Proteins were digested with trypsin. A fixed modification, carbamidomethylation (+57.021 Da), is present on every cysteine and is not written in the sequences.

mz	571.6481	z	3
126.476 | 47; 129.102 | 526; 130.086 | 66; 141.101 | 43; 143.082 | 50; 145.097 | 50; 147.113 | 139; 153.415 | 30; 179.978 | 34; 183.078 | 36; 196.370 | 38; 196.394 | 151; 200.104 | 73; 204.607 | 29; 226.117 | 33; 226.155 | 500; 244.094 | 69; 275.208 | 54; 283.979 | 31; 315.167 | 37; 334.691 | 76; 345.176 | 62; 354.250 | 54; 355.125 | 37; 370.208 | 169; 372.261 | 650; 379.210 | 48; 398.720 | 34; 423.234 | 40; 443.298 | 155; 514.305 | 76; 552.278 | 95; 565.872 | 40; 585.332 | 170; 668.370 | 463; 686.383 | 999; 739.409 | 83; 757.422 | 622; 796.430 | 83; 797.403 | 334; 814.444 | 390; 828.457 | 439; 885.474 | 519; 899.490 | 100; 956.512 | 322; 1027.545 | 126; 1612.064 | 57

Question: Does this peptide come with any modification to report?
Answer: No modifications to list.

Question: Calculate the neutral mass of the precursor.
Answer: 1711.922 Da; that is (m/z − 1.00728) times 3.

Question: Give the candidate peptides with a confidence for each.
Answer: {"KNVTAATAAAQDGAAPKK": 0.99}

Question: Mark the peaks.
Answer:
129.102  y1-H2O
130.086  y1-NH3
143.082  int(AA)
147.113  y1
200.104  int(AQ)
226.117  b2-NH3
226.155  int(PK)
244.094  int(QD)
275.208  y2
315.167  int(NVT)
334.691  b7-H2O++
345.176  int(TAAT)
354.250  y3-H2O
370.208  b8-H2O++
372.261  y3
379.210  b8++
398.720  y8-H2O++
443.298  y4
514.305  b5
585.332  b6
668.370  b7-H2O
686.383  b7
739.409  b8-H2O
757.422  b8
796.430  y8-H2O
797.403  y8-NH3
814.444  y8
828.457  b9
885.474  y9
899.490  b10
956.512  y10
1027.545  b11

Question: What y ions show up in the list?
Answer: y1, y2, y3, y4, y8, y9 and y10.